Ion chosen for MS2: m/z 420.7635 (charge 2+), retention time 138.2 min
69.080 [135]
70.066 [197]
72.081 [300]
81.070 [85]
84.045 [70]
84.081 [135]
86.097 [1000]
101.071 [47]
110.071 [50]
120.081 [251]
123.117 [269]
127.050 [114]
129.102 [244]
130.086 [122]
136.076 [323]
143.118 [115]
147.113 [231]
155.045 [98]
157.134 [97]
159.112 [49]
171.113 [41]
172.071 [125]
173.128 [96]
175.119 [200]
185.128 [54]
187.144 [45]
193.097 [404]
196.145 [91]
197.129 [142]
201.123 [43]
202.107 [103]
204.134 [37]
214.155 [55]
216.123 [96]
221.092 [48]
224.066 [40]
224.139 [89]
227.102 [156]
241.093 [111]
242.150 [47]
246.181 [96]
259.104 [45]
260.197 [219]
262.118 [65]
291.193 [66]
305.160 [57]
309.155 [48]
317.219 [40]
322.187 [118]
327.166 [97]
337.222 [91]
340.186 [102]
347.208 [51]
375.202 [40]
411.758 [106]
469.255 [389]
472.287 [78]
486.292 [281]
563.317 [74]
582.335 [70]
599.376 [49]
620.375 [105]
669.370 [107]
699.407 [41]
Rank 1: QLLPEIK
Probability: 0.45
Lower-ranked matches: QLLPELK (0.45)
The I/L forms fit the peaks equally well.
Observed mass: 839.512 Da
Interpreted peaks (first sequence): y1 = 147.113 | y2 = 260.197 | y4 = 486.292 | y5 = 599.376 | b2 = 242.150 | y1-H2O = 129.102 | y1-NH3 = 130.086 | b2-H2O = 224.139 | b3-H2O = 337.222 | b5-H2O = 563.317 | a1 = 101.071 | a2 = 214.155 | precursor-H2O²⁺ = 411.758 | int LPE = 340.186 | Imm-P = 70.066 | Imm-E-H2O = 84.045 | Imm-K-NH3 = 84.081 | Imm-L/I = 86.097

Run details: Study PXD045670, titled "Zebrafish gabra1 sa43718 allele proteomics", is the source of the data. The sample derives from Danio rerio. Proteomics of whole brain homogenates from zebrafish larvae carrying the gabra1 sa43718 nonsense allele compared with wildtype siblings. Pools of nine brains per genotype with two biological replicates were analysed to find proteins with abnormal expression after loss of gabra1 function. The proteins were cleaved with trypsin. Instrument = Q Exactive.